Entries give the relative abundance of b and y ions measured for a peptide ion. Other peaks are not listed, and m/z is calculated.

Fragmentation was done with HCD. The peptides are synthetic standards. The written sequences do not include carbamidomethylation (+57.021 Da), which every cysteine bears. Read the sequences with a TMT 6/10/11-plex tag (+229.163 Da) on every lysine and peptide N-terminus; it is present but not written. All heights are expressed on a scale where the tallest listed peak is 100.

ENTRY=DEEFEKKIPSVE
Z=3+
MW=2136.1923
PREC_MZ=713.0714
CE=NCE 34
质荷比 | 相对强度 | 归属
:--- | :--- | :---
148.060 | 17 | y1
247.129 | 30 | y2
334.161 | 9 | y3
345.197 | 81 | b1
431.214 | 100 | y4
474.240 | 37 | b2
544.298 | 15 | y5
603.282 | 41 | b3
618.829 | 31 | b6^2
629.910 | 39 | y7^2
694.432 | 13 | y8^2
750.351 | 13 | b4
767.966 | 37 | y9^2
797.458 | 56 | b7^2
832.487 | 17 | y10^2
854.000 | 44 | b8^2
879.393 | 35 | b5
897.008 | 28 | y11^2
901.556 | 11 | y6
902.527 | 11 | b9^2
946.043 | 6 | b10^2
END

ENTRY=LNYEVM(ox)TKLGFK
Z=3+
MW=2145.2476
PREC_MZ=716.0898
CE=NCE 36
质荷比 | 相对强度 | 归属
:--- | :--- | :---
343.254 | 60 | b1
376.276 | 44 | y1
457.297 | 36 | b2
523.344 | 16 | y2
525.857 | 84 | y5^2
576.381 | 28 | y6^2
580.366 | 100 | y3
620.361 | 24 | b3
649.899 | 4 | y7^2
693.450 | 48 | y4
699.433 | 8 | y8^2
727.410 | 8 | b8^2
749.403 | 60 | b4
763.954 | 4 | y9^2
783.952 | 8 | b9^2
845.486 | 8 | y10^2
848.472 | 32 | b5
885.997 | 8 | b11^2
902.508 | 12 | y11^2
1151.755 | 8 | y6
1770.986 | 12 | b11
END

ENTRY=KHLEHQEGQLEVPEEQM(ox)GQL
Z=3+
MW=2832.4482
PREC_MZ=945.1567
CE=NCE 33
质荷比 | 相对强度 | 归属
:--- | :--- | :---
260.160 | 3 | y2
317.182 | 2 | y3
464.217 | 3 | y4
483.810 | 3 | b4^2
552.340 | 5 | b5^2
587.428 | 5 | b1
592.276 | 2 | y5
616.369 | 11 | b6^2
680.891 | 15 | b7^2
709.401 | 7 | b8^2
724.487 | 3 | b2
773.431 | 36 | b9^2
829.973 | 25 | b10^2
837.571 | 3 | b3
894.494 | 100 | b11^2
944.028 | 61 | b12^2
947.414 | 12 | y8
966.614 | 6 | b4
1046.482 | 1 | y9
1057.076 | 3 | b14^2
1103.673 | 3 | b5
1121.597 | 3 | b15^2
1185.626 | 2 | b16^2
END